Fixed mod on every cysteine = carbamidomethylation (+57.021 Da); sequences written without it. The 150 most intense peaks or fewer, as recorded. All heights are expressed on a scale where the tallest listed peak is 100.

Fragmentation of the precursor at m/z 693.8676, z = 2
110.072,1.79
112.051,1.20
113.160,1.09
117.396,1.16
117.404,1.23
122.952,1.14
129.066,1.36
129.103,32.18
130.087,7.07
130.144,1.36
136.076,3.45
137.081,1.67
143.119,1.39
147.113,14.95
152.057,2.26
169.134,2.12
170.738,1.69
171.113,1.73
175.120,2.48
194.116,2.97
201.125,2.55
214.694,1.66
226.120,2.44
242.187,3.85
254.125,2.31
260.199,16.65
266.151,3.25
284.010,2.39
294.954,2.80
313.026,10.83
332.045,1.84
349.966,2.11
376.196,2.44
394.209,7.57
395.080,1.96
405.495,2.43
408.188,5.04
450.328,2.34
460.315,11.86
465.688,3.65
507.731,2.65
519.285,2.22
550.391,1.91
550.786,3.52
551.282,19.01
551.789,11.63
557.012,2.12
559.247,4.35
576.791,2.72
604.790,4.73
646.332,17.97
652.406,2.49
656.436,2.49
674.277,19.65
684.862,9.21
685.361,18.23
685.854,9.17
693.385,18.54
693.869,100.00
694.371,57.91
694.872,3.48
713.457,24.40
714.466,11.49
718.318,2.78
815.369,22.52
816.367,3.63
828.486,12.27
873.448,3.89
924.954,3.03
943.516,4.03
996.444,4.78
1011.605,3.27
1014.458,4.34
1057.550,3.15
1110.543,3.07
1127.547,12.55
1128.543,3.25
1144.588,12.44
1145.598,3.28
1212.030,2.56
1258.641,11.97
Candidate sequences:
1) KNSNDN(+0.98)GPVSILK [0.99]
Error: +4.0 ppm; Explained intensity: 65%; Cleavages seen: 11 of 12; Precursor neutral mass: 1385.721 Da
Peaks accounted for:
* 693.869 = p 2+
* 694.371 = p 2+ iso1
* 129.103 = y1-H2O
* 713.457 = y7
* 674.277 = b6
* 685.361 = p-NH3 2+
* 260.199 = y2
* 147.113 = y1
* 1127.547 = b11
* 1144.588 = y11
* 828.486 = y8
* 1258.641 = y12
* 460.315 = y4
* 714.466 = y7 iso1
* 684.862 = p-H2O 2+
* 130.087 = y1-NH3
* 996.444 = b10-H2O
* 559.247 = b5
* 1014.458 = b10
* 943.516 = y9
* 242.187 = y2-H2O
* 694.872 = p 2+ iso2
* 1145.598 = y11 iso1
* 1128.543 = b11 iso1
* 1057.550 = y10
* 507.731 = b10 2+
* 201.125 = SI internal
* 656.436 = y6
* 226.120 = b2-NH3

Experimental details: Organism: Homo sapiens. Digested with trypsin. Fragment ions were generated by HCD.